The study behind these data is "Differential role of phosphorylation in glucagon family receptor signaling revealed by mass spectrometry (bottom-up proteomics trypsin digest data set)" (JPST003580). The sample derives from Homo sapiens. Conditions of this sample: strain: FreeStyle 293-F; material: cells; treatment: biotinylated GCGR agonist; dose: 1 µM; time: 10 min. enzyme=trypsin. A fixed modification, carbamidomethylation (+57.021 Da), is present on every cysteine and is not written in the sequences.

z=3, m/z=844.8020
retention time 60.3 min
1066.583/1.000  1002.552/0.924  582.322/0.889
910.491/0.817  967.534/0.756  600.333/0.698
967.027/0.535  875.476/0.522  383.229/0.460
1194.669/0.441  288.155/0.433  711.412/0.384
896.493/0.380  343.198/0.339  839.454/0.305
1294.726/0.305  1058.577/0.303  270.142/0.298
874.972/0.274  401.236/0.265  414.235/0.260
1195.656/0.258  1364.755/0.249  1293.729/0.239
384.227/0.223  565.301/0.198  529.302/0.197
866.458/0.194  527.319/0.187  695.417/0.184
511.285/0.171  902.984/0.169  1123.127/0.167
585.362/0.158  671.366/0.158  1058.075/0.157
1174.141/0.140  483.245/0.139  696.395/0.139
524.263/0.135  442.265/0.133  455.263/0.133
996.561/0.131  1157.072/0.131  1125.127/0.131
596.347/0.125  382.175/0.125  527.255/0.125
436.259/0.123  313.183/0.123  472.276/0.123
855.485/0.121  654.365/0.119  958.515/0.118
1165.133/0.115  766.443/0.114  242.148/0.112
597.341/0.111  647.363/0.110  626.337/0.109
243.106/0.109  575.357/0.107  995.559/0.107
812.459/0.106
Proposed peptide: SVTLQAIAAQNAAVQAVNAHSNILK
Assignment confidence: very strong
Not ruled out: none in contention
Theoretical neutral mass: 2531.3820 Da
Bond coverage: 14 of 24
Observed mass: 2531.384 Da
Peptide ends: one end was not made by the enzyme
Order taken from the database: S1-T3, Q10-A12, N18-A19, H20-K25
Annotation:
mz,ion
711.41,y6
896.49,y8
995.56,y9
1066.58,y10
1194.67,y11
1293.73,y12
647.36,y12++
1364.76,y13
839.45,y16++
874.97,y17++
910.49,y18++
967.03,y19++
1002.55,y20++
1123.13,y22++
288.16,b3
401.24,b4
529.30,b5
600.33,b6
855.49,b9
866.46,y17-NH3++
958.52,y19-NH3++
1058.08,y21-NH3++
1165.13,y23-NH3++
270.14,b3-H2O
383.23,b4-H2O
511.29,b5-H2O
582.32,b6-H2O
695.42,b7-H2O
696.40,b7-NH3
766.44,b8-H2O
242.15,int(LQ)
243.11,int(QN)
313.18,int(LQA)
343.20,int(TLQ)
414.24,int(TLQA)
442.27,int(VTLQ)
875.48,y17++ isotope
967.53,y19++ isotope
996.56,y9 isotope
1058.58,y21-NH3++ isotope
1294.73,y12 isotope